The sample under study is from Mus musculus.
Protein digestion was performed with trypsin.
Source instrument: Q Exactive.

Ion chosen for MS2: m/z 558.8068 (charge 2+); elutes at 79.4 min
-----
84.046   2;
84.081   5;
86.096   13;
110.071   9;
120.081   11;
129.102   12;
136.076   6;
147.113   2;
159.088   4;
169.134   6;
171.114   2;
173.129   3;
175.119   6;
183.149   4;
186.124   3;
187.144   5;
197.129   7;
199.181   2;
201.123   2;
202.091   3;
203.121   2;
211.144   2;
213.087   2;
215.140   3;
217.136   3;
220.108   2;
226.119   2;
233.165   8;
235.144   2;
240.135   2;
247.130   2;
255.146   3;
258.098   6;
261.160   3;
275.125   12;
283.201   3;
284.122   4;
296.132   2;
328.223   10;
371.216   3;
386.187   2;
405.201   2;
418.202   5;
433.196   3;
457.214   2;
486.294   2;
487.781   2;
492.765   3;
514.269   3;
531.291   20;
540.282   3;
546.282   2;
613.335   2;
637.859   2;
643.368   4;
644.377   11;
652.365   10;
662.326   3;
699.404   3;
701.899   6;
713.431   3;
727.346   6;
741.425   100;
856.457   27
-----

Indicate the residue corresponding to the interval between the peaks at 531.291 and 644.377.
Gap of 113.086 observed, consistent with residue mass 113.084 for leucine or isoleucine (L/I).

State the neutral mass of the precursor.
Result 1115.599 Da; calc: (m/z − 1.00728) × 2.

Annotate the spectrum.
86.096 [imm. L/I], 120.081 [imm. F], 175.119 [y1], 183.149 [int. PI-CO], 211.144 [int. PI], 213.087 [int. DP], 233.165 [a2], 261.160 [b2], 371.216 [y6²⁺], 418.202 [y3], 514.269 [y4-NH3], 531.291 [y4], 644.377 [y5], 699.404 [b6], 741.425 [y6], 856.457 [y7]

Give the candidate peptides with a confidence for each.
1. LFDPIIQDR - firm, 99%

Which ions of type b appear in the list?
b2 and b6.

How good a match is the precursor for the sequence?
Calculation gives m/z 558.8060, hence an error of +1.4 ppm.

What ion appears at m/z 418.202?
The peak at m/z 418.202 comes from y3, that is, the last 3 residues (QDR), charge 1+.